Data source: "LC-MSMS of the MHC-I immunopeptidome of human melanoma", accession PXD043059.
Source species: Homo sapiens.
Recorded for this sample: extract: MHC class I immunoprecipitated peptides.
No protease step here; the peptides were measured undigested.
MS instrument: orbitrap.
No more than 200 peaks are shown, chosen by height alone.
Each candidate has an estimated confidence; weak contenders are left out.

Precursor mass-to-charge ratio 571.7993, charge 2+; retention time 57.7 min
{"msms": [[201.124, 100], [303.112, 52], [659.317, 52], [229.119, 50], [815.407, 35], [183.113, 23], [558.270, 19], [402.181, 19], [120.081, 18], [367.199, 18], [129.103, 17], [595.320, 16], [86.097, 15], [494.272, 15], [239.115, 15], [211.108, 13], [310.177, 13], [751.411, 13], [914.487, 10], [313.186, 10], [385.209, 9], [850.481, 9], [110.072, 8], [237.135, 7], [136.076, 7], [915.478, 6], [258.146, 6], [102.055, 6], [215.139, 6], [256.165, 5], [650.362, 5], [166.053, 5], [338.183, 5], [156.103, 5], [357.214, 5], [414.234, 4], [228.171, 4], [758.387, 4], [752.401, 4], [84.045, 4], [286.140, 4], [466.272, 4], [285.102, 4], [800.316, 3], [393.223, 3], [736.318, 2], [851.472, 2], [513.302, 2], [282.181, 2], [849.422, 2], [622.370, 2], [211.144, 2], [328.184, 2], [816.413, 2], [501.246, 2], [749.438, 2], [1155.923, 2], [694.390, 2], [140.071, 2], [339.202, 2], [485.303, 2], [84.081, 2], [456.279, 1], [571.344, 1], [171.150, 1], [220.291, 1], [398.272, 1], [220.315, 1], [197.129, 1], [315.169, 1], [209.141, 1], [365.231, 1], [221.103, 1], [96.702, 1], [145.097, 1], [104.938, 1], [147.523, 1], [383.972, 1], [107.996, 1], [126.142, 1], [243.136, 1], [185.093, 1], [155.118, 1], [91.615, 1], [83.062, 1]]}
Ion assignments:
84.045	Imm-E-18
102.055	a1
110.072	Imm-H
166.053	y1
201.124	a2
209.141	internal VH-28
211.108	b2-18
229.119	b2
237.135	internal VH
239.115	y2-64
256.165	internal VVG
258.146	internal GVT
285.102	y2-18
303.112	y2
310.177	b3-18
315.169	internal GVTG
328.184	b3
338.183	y3-64
357.214	a4
367.199	b4-18
385.209	b4
393.223	internal GVVH
402.181	y3
494.272	y5-64
501.246	y4
558.270	y5
595.320	y6-64
659.317	y6
694.390	y7-64
751.411	y8-64
758.387	y7
815.407	y8
816.413	y8+i
850.481	y9-64
Rank 1: EVVGVTGVVHM[Oxidation]
Chance of being right: 99%
PTMs: oxidation on M11
Formula: C49H83N13O16S
Monoisotopic mass: 1141.5801 Da
Mass error: +3.4 ppm
Matched intensity: 73%
Cleavages seen: 9 of 10
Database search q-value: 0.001
From protein: Diacylglycerol kinase theta (DGKQ, P52824)
Residues: 848-858
Protein's organism: Homo sapiens
Neutral mass: 1141.584 Da